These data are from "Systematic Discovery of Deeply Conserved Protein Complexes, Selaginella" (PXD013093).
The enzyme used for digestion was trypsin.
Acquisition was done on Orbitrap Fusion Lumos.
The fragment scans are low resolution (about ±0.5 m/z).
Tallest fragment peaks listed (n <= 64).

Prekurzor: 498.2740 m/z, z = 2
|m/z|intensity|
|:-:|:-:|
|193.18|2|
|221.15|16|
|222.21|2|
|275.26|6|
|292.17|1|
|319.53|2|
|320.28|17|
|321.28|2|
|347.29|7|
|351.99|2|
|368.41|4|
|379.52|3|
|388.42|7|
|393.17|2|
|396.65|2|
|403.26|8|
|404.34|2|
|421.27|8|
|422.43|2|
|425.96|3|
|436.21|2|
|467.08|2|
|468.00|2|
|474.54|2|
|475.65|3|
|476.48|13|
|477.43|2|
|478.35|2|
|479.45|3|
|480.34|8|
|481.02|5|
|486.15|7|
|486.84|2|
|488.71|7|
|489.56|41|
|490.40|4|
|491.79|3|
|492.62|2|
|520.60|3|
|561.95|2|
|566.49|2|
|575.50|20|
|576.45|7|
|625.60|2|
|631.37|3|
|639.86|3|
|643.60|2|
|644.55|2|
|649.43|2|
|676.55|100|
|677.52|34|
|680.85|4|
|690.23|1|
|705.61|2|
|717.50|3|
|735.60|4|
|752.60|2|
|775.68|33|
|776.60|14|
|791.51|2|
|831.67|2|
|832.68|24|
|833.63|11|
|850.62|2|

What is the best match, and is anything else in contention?
* YGVTVESIK (99%)

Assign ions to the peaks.
193.18	a2
221.15	b2
320.28	b3
347.29	y3
388.42	y7++
403.26	b4-H2O
404.34	b4-H2O M+1
421.27	b4
422.43	b4 M+1
476.48	y4
477.43	y4 M+1
489.56	p-H2O++
520.60	b5
575.50	y5
576.45	y5 M+1
631.37	b6-H2O
649.43	b6
676.55	y6
677.52	y6 M+1
775.68	y7
776.60	y7 M+1
831.67	b8-H2O
832.68	y8
833.63	y8 M+1